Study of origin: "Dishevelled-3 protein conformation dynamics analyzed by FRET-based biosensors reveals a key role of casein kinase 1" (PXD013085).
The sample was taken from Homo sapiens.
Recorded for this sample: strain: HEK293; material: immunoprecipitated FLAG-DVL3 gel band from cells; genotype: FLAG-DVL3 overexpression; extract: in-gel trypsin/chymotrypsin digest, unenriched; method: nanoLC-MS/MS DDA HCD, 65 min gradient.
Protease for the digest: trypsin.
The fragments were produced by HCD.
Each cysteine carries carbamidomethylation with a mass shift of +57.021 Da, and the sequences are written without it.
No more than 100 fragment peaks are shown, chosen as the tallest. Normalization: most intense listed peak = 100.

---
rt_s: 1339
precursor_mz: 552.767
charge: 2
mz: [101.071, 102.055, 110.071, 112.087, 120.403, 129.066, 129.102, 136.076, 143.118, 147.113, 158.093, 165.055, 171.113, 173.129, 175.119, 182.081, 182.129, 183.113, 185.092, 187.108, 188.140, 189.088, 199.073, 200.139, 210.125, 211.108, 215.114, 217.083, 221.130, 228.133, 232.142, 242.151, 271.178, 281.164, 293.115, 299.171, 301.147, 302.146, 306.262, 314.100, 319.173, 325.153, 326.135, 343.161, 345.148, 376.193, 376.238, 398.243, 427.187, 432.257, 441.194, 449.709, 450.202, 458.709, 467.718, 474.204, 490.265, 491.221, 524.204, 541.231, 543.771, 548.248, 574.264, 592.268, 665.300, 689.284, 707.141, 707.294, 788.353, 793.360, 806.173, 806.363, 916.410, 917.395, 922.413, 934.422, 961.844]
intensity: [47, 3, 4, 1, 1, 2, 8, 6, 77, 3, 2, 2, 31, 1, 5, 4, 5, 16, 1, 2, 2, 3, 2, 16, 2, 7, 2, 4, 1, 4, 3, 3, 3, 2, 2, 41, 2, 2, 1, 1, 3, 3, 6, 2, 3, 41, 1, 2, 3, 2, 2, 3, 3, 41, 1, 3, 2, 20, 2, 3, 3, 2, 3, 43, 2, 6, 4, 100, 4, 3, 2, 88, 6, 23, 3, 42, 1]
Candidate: GIQVDTDGSGR
Match confidence: 99%
Alternatives: none close
Modifications: none
Elemental formula: C43H73N15O19
Intensity explained: 83%
Bonds covered: 9 of 10
Measured neutral mass: 1103.519 Da
Termini: one end was not made by the enzyme
Residues the ladder does not order: G1-I2
Annotated peaks:
- 175.12: y1 +R
- 232.14: y2 +G
- 319.17: y3 +S
- 376.19: y4 +G
- 491.22: y5 +D
- 592.27: y6 +T
- 707.29: y7 +D
- 806.36: y8 +V
- 934.42: y9 +Q
- 467.72: y9++
- 171.11: b2 +GI
- 299.17: b3 +Q
- 398.24: b4 +V
- 158.09: y1-NH3
- 215.11: y2-NH3
- 302.15: y3-NH3
- 689.28: y7-H2O
- 345.15: y7-H2O++
- 788.35: y8-H2O
- 916.41: y9-H2O
- 917.40: y9-NH3
- 458.71: y9-H2O++
- 281.16: b3-H2O
- 143.12: a2
- 271.18: a3
- 189.09: int. DT-CO
- 199.07: int. DT-H2O
- 200.14: int. QV-CO
- 217.08: int. DT
- 228.13: int. QV
- 242.15: int. IQ
- 343.16: int. QVD
- 101.07: imm(Q)
- 112.09: imm(R-NH3)